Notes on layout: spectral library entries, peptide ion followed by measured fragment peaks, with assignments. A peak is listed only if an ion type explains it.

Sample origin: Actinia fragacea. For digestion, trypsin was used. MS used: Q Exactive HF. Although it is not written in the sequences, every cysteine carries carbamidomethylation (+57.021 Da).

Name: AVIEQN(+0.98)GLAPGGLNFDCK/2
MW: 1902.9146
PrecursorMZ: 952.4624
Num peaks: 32
101.071 3 immonium Q
129.102 4 y_1-H2O
143.118 9 a_2
147.112 6 y_1
171.112 23 b_2
215.138 5 internal IE-CO
240.097 5 internal EQ-H2O
243.133 14 internal IE
258.107 5 internal EQ
284.196 16 b_3
307.142 13 y_2
371.190 9 internal IEQ
385.243 4 a_4
413.237 7 b_4
422.169 5 y_3
439.228 4 internal PGGLN
569.233 7 y_4
586.295 3 internal PGGLNF
683.278 10 y_5
713.341 4 b_7
737.339 4 y_14-H2O++
853.381 6 y_7
897.458 3 b_9
910.400 6 y_8
989.444 4 y_9-H2O
990.441 8 y_9-NH3
1007.458 100 y_9
1078.495 21 y_10
1191.574 6 y_11
1248.604 9 y_12
1363.630 16 y_13
1474.659 6 y_14-NH3
Reliability: confident, 99%

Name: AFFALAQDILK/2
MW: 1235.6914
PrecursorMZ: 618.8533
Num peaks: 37
120.081 100 immonium F
129.102 3 y_1-H2O
130.086 4 y_1-NH3
147.112 8 y_1
157.133 3 internal AL-CO
185.128 4 internal AL
191.117 74 a_2
200.102 2 internal AQ
219.112 65 b_2
229.117 2 internal DI
242.185 2 y_2-H2O
244.092 4 internal QD
256.164 3 internal ALA
260.196 8 y_2
267.148 6 internal FF-CO
295.143 4 internal FF
313.186 1 internal LAQ
315.129 12 internal AQD
332.196 6 internal FAL
342.201 2 internal DIL
357.175 4 internal QDI
366.180 33 b_3
373.279 7 y_3
400.745 2 y_7++
403.232 5 internal FALA
409.221 3 a_4
428.212 14 internal LAQD
437.216 9 b_4
488.306 8 y_4
550.297 1 b_5
598.353 2 y_5-H2O
599.335 4 y_5-NH3
616.364 12 y_5
687.400 48 y_6
800.484 47 y_7
871.521 44 y_8
1018.589 28 y_9
Reliability: confident, 99%